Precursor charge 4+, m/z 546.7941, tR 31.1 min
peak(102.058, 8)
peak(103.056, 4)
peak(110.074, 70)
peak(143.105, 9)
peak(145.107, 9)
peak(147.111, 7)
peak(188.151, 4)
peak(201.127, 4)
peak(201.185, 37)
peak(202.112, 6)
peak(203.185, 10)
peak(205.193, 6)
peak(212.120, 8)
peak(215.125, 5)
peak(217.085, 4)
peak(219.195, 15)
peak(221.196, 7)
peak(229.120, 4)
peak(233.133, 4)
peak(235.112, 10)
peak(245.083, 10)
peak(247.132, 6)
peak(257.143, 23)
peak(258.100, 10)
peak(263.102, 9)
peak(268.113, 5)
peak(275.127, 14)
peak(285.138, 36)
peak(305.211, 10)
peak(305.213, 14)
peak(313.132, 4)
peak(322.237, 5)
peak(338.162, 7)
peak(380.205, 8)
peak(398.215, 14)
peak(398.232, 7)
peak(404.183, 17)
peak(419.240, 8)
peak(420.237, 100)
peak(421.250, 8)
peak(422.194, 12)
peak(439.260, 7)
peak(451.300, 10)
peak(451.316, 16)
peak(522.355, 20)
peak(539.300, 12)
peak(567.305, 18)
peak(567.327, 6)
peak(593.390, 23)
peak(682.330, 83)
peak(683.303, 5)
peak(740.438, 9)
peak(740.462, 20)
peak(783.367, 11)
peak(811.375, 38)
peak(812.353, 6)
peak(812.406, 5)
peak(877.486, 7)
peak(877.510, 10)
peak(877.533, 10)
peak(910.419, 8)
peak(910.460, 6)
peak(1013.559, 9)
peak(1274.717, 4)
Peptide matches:
- (itraq8)-DFDEVLFHHFAAK(itraq8)	99%
PTMs: an iTRAQ 8-plex tag on the N-terminus and an iTRAQ 8-plex tag on K13; Error: -7.0 ppm; Explained intensity: 51%; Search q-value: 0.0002; Taxon: Arachis hypogaea; Residues the ladder does not order: L6-H8
Fragment matches: H immonium 110.07 | internal FD 263.10 | tag ion 305.21 | internal LFH 398.22 | b1 420.24 | internal FHH 422.19 | y5++ 439.26 | y1 451.32 | y2 522.36 | b2 567.31 | y3 593.39 | b3 682.33 | y4 740.46 | b4 811.38 | y5 877.51 | b5 910.46 | y8 1274.72

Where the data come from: The sample was taken from Arachis hypogaea. Protease used: trypsin. The measurements were made on TripleTOF 5600.